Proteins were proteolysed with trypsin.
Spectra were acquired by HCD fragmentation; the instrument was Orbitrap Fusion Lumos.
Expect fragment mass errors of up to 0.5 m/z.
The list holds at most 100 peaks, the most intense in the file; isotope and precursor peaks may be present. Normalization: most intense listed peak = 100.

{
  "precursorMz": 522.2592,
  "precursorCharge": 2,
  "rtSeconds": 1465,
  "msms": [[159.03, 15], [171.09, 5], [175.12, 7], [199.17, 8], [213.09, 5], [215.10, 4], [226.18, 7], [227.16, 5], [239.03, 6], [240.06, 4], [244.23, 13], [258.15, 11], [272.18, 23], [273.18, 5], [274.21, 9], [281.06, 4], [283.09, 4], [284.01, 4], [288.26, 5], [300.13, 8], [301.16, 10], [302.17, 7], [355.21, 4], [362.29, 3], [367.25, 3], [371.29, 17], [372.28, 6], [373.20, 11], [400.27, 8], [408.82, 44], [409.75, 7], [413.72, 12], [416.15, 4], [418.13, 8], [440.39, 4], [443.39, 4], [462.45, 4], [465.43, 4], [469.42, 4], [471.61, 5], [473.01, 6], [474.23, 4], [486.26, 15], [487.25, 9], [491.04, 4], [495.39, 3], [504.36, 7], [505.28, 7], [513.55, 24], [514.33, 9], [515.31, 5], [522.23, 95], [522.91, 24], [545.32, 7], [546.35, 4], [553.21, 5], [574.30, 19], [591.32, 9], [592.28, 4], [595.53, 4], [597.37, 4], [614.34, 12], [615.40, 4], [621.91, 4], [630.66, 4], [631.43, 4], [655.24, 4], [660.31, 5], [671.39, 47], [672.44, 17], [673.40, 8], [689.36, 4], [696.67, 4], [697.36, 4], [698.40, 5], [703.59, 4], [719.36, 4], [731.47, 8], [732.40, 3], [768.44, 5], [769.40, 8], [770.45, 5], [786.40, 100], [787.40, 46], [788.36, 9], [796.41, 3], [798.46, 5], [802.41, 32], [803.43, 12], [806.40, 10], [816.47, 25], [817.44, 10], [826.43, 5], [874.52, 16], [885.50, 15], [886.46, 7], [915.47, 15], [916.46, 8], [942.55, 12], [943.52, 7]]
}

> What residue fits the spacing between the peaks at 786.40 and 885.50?
The spacing of 99.10 matches valine (V), whose residue mass is 99.07.

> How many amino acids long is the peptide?
Length: 10 residues.

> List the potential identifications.
TGVDGQDVPR
Conf.: secure, 99%

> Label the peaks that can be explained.
b2 = 159.03; y1 = 175.12; b3 = 258.15; y2 = 272.18; b4-H2O = 355.21; y3 = 371.29; y3 isotope = 372.28; b4 = 373.20; y4 = 486.26; precursor-H2O++ = 513.55; y5 = 614.34; y5 isotope = 615.40; b7-H2O = 655.24; y6 = 671.39; y6 isotope = 672.44; y7-H2O = 768.44; y7-NH3 = 769.40; y7-NH3 isotope = 770.45; y7 = 786.40; y7 isotope = 787.40; y8 = 885.50; y8 isotope = 886.46; y9 = 942.55; y9 isotope = 943.52

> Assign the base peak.
The identity of the m/z 786.40 peak is y7: the last 7 residues (DGQDVPR), charge 1+.

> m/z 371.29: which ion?
The peak at m/z 371.29 is assigned to y3, which represents the last 3 residues (VPR), charge 1+.

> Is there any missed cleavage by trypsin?
No, none.

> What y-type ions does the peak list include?
y1, y2, y3, y4, y5, y6, y7, y8 and y9.